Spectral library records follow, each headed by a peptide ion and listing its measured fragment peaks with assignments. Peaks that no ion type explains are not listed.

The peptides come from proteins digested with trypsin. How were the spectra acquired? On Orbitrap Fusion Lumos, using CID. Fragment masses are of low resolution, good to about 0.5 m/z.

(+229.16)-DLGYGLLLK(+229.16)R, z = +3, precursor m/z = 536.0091
175.22	8	y1
345.30	17	b1
379.94	5	y4²⁺
515.57	47	b3 or y2-NH3
530.41	46	p-H2O³⁺
575.01	19	y8²⁺
631.48	94	y9²⁺
645.51	5	y3
678.36	5	b4
716.56	100	b9²⁺
735.38	31	b5
736.38	4	b5 iso1
848.43	23	b6
849.48	4	b6 iso1
961.46	7	b7
Chance of being right: 99%

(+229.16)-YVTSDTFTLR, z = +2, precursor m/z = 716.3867
393.32	7	b1
492.46	16	b2
637.36	100	y5
707.44	35	p-H2O²⁺
795.35	88	b5
896.29	7	b6
940.41	12	y8
1039.56	9	y9
1126.52	7	b8-H2O
1144.60	7	b8
Chance of being right: 99%

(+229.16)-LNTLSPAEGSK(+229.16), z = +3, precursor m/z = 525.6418
376.35	19	y1
377.36	2	y1 iso1
379.83	14	b5²⁺
409.29	84	y6²⁺
443.82	19	y7-H2O²⁺
452.78	19	y7²⁺
463.72	49	b7²⁺
502.40	13	y3-H2O
503.59	4	y3-H2O iso1
519.82	80	p-H2O³⁺
520.48	26	y3
556.87	26	b9²⁺
558.37	5	b3
600.40	41	b10²⁺
616.95	2	y10²⁺
631.41	8	y4-H2O
649.34	11	y4
671.54	35	b4
720.48	3	y5
758.46	100	b5
759.57	8	b5 iso1
817.44	3	y6
926.54	4	b7
Chance of being right: 99%